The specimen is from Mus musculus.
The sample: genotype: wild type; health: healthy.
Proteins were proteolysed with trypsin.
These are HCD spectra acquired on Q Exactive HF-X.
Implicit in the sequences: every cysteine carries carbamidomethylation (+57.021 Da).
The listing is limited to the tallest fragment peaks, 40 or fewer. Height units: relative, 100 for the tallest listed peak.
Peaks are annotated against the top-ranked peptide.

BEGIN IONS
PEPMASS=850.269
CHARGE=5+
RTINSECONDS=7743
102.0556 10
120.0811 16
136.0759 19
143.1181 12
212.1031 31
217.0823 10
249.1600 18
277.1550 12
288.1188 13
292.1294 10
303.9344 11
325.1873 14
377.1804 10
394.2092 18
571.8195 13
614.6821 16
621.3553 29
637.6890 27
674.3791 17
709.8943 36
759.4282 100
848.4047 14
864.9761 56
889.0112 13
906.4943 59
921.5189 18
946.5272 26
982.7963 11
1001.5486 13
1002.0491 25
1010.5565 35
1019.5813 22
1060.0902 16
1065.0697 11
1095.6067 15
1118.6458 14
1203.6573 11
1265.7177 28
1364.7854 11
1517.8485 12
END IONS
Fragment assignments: y7 = 906.4943 | y8 +I = 1019.5813 | y9 +V = 1118.6458 | y10 +F = 1265.7177 | y11 +V = 1364.7854 | y15++ = 889.0112 | y16++ +D = 946.5272 | y17++ +Q = 1010.5565 | y18++ +V = 1060.0902 | y19++ +A = 1095.6067 | b2 +YL = 277.1550 | b12++ = 674.3791 | b13++ +A = 709.8943 | b14 +V = 1517.8485 | b14++ = 759.4282 | b16++ +PN = 864.9761 | b17++ +L = 921.5189 | b17+++ = 614.6821 | b20++ +SEA = 1065.0697 | y17-H2O++ = 1001.5486 | y17-NH3++ = 1002.0491 | a2 = 249.1600 | internal PN = 212.1031 | internal SE = 217.0823 | internal SEA = 288.1188 | internal PNL = 325.1873 | immonium E = 102.0556 | immonium F = 120.0811 | immonium Y = 136.0759
Leading candidate: YLPGHKLPENVVAVPNLSEAVQDADLLVFVIPHQFIHK
Conf.: fairly high, 90%
Modified residues: none | Theoretical neutral mass: 4246.2943 Da | Bond coverage: 16 of 37 | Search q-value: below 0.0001 | From protein: Glycerol-3-phosphate dehydrogenase 1-like protein (Gpd1l, Q3ULJ0) | Position in protein: 65-102 | Species: Mus musculus | Order not fixed by the main ion series: Y1-L2, P3-V12, P15-N16, S18-E19, A24-L27, P32-K38